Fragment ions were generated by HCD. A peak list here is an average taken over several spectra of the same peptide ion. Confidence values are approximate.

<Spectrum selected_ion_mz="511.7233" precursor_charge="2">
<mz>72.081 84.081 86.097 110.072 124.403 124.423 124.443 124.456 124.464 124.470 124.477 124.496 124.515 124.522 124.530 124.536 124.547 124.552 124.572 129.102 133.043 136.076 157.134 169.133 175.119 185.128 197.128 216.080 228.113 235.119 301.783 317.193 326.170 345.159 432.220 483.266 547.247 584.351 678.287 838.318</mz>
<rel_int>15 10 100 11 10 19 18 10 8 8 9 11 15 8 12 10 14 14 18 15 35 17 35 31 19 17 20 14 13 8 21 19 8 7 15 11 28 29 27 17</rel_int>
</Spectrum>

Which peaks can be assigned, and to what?
86.10 imm(L/I), 133.04 imm(C(cam)), 157.13 a2, 175.12 y1, 185.13 b2, 317.19 y3, 345.16 b3, 432.22 y4, 547.25 y5, 678.29 y6, 838.32 y7

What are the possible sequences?
LAC[Carbamidomethyl]MDDAAR 99%

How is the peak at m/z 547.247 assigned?
mz=547.247; ion=y5; description=the last 5 residues (DDAAR), charge 1+

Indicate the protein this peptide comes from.
Lhr helicase/uracil glycosylase (lhr, P30015), residues 991 to 999.

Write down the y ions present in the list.
y1, y3, y4, y5, y6 and y7.

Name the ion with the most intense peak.
That peak, m/z 86.097, is imm(L/I): the immonium ion of leucine or isoleucine.